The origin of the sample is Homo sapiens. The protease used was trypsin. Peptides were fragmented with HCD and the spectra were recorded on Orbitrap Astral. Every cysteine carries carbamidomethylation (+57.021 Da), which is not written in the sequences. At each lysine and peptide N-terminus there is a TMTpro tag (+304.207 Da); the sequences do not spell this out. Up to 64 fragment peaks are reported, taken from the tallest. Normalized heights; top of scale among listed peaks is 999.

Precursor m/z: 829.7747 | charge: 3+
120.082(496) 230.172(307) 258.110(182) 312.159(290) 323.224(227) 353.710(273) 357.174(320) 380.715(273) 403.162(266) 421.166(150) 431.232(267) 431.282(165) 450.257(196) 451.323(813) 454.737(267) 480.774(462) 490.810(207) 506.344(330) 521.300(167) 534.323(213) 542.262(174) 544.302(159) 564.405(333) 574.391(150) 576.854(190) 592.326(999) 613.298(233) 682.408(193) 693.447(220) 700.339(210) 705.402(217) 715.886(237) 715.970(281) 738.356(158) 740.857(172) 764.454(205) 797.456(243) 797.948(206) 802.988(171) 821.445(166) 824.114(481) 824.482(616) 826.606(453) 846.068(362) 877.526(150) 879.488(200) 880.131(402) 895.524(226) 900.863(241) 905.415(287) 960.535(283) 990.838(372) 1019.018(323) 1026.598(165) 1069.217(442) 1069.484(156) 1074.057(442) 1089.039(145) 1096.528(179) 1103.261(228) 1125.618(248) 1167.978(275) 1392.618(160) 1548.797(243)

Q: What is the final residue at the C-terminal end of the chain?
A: K, lysine.

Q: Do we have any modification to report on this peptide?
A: None.

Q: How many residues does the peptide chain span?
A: 17 amino acid residues.

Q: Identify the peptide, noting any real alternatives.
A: SEALSSVLDQEEAMEIK
Confidence: 99%

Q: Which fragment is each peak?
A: 357.174 int. LDQ, 451.323 y1, 564.405 y2, 592.326 b3, 693.447 y3, 705.402 b4, 824.114 prec-NH3^3+, 824.482 y4, 877.526 y5-H2O, 879.488 b6, 895.524 y5, 960.535 b7-H2O

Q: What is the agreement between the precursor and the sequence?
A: With a calculated m/z of 829.7763, the error comes to -1.9 ppm.

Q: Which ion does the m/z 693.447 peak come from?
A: m/z 693.447 is due to y3, that is, the last 3 residues (EIK), charge 1+.